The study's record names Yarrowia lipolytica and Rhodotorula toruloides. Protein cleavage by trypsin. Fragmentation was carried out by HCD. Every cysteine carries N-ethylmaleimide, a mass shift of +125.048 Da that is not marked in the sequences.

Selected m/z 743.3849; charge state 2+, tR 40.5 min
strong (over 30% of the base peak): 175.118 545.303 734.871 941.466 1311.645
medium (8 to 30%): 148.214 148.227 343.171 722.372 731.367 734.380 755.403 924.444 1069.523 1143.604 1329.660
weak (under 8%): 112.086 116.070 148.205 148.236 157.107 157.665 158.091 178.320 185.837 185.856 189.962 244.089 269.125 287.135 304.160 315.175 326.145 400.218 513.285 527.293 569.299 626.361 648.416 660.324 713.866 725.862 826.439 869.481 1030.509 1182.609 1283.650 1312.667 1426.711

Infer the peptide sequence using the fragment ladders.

The precursor sits at m/z 743.3849 with charge 2+, so the neutral mass is 1484.755 Da.

y-ion series, C-terminus onward, starting at 19.018 (water plus a proton):
y1 175.118: +156.100 = R
y2 304.160: +129.042 = E
y4 545.303: +241.143 = a gap that fits L/I + Q (order open)
y5 660.324: +115.021 = D
y6 731.367: +71.043 = A
y? 1030.509: +299.142 = an unresolved gap
y? 1143.604: +113.095 = L/I
y? 1329.660: +186.056 = a gap that fits A + D, or E + G (order open)
Taking the last y ion from MH+ leaves 156.10 = R

From a start of one proton (1.007), the b ions read from the N-terminal end:
b? 343.171: +342.164 = a gap that fits R + W (order open)
b? 626.361: +283.190 = an unresolved gap
b? 755.403: +129.042 = E
b? 826.439: +71.036 = A
b? 941.466: +115.027 = D
b? 1069.523: +128.057 = Q
b? 1182.609: +113.086 = L/I
b? 1311.645: +129.036 = E
Gap between the last b ion and the whole peptide (MH+, less water): 156.11 = R

Joining the ladders at b 626.361 and y 1030.509: 170.10 = a gap that fits A + V, or G + L/I (order open)

Partial sequence: R{186.056}L{170.10}EADQLER. L stands for leucine or isoleucine, which have the same mass.

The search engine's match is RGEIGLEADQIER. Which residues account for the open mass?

Gap 186.056 -> GE (186.064)
Gap 170.10 -> GL (170.106)
Calculated mass 1484.758 Da; observed 1484.755 Da.

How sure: almost certain, 99%
Peak annotations: 734.871: precursor-NH3^2, 941.466: b9, 545.303: y4, 175.118: y1, 1311.645: b12, 1069.523: b10, 1329.660: y12, 734.380: precursor-H2O^2, 755.403: b7, 731.367: y6, 1143.604: y10, 924.444: b9-NH3, 343.171: b3, 1030.509: y9, 157.107: y1-H2O, 1182.609: b11, 1283.650: a12, 527.293: y4-H2O, 826.439: b8, 287.135: y2-NH3, 158.091: y1-NH3, 626.361: b6, 326.145: b3-NH3, 660.324: y5, 304.160: y2, 400.218: y3-NH3, 112.086: imm(R-NH3), 315.175: a3